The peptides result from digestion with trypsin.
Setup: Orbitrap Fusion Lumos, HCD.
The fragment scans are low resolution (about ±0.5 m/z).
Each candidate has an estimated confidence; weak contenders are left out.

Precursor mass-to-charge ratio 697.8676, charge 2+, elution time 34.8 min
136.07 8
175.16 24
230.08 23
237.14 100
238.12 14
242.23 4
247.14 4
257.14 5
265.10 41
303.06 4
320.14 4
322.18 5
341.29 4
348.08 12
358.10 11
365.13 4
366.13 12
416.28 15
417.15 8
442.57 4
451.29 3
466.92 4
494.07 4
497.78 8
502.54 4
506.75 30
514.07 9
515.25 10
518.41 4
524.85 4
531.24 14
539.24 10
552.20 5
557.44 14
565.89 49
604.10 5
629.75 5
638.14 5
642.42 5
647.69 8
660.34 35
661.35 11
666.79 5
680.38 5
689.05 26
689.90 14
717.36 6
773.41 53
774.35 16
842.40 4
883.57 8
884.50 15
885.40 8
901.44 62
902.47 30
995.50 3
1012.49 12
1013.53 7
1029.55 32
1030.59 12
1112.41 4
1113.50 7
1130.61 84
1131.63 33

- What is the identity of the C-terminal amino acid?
  Residue: arginine (R).

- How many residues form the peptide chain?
  It has 11 residues.

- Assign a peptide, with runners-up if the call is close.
  TYTQQLEDLKR [99%]

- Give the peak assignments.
  237.14 a2
1130.61 y9
901.44 y7
773.41 y6
565.89 y9 2+
265.10 b2
660.34 y5
1131.63 y9 13C
1029.55 y8
902.47 y7 13C
689.05 p-H2O 2+
175.16 y1
774.35 y6 13C
416.28 y3
884.50 y7-NH3
531.24 y4
1030.59 y8 13C
366.13 b3
1012.49 y8-NH3
348.08 b3-H2O
661.35 y5 13C
515.25 y8 2+
883.57 y7-H2O
136.07 immonium Y
885.40 y7-NH3 13C
1113.50 y9-NH3
1013.53 y8-NH3 13C
717.36 b6-H2O
642.42 y5-H2O
494.07 b4
247.14 b2-H2O
303.06 y2
451.29 y7 2+

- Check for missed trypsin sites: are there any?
  Missed sites: 1, after K10.